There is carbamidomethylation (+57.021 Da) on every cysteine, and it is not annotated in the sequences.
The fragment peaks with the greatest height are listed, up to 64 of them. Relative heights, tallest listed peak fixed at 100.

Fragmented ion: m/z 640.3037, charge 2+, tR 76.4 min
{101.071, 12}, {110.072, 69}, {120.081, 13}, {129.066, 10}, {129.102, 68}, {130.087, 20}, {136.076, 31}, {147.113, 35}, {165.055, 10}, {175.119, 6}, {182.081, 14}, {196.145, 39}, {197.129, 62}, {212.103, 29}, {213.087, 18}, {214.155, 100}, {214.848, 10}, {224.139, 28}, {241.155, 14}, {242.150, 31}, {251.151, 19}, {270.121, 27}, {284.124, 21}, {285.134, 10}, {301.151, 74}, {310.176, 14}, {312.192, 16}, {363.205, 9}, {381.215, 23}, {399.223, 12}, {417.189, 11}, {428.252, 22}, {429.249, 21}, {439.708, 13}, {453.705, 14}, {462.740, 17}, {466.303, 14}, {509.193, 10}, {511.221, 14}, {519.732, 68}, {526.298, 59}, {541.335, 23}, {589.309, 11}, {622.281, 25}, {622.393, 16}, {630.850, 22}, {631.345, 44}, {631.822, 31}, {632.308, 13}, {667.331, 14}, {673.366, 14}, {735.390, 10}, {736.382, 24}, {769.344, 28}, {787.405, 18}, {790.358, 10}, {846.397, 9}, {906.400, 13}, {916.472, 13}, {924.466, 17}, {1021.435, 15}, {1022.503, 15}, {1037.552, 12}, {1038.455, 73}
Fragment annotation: y2 270.121; y3 417.189; y5 667.331; y8 1038.455; y8++ 519.732; b2 242.150; y8-NH3 1021.435; y8-NH3++ 511.221; b2-H2O 224.139; b7-NH3 846.397; a1 101.071; a2 214.155; internal-PCNH 509.193; internal-PCNHL 622.281; internal-PCNHLF 769.344; H immonium 110.072; F immonium 120.081
Leading candidate: QLPCNHLFHN 0.50

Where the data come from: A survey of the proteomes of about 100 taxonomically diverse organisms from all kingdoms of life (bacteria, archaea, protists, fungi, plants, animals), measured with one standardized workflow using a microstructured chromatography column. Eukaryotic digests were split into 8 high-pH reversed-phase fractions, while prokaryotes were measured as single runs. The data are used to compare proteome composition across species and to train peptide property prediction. Conditions of this sample: organism: Gallus gallus; fraction: high-pH fraction 7. Enzymatic digestion was performed using trypsin. Recorded with HCD fragmentation (instrument: Q Exactive).